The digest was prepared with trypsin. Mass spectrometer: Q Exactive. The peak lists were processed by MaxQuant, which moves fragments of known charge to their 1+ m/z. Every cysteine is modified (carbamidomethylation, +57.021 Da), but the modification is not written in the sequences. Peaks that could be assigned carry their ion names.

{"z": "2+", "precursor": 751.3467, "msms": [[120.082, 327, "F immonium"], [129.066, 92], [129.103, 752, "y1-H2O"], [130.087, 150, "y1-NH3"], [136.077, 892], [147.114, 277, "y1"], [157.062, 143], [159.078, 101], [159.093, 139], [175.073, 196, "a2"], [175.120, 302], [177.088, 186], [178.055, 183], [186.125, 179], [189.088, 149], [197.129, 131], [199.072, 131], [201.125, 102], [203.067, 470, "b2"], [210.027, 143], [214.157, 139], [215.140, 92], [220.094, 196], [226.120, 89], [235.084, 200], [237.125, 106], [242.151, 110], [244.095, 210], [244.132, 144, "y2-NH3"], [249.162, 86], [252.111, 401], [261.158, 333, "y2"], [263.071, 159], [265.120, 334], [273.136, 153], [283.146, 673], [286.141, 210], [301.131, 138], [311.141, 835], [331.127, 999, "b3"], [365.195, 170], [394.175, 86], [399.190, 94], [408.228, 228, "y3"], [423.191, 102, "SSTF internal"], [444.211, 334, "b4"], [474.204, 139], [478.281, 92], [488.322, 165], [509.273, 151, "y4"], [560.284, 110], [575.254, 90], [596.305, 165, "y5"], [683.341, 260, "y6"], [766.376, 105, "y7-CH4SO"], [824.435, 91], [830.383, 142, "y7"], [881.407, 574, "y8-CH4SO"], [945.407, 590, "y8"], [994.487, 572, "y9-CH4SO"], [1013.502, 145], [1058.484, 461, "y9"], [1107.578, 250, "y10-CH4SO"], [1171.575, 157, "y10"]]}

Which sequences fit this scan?
SDQLLDM(+15.99)SSTFNK (99%)

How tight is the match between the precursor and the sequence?
The calculated m/z equals 751.3456; accordingly, the error equals +1.5 ppm.

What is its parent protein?
Vesicle-associated membrane protein 5 (VAMP5, O95183), residues 41 to 53.

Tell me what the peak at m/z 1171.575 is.
The ion observed at m/z 1171.575 is y10. It represents the last 10 residues (LLDMSSTFNK), charge 1+.

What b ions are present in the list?
b2, b3 and b4.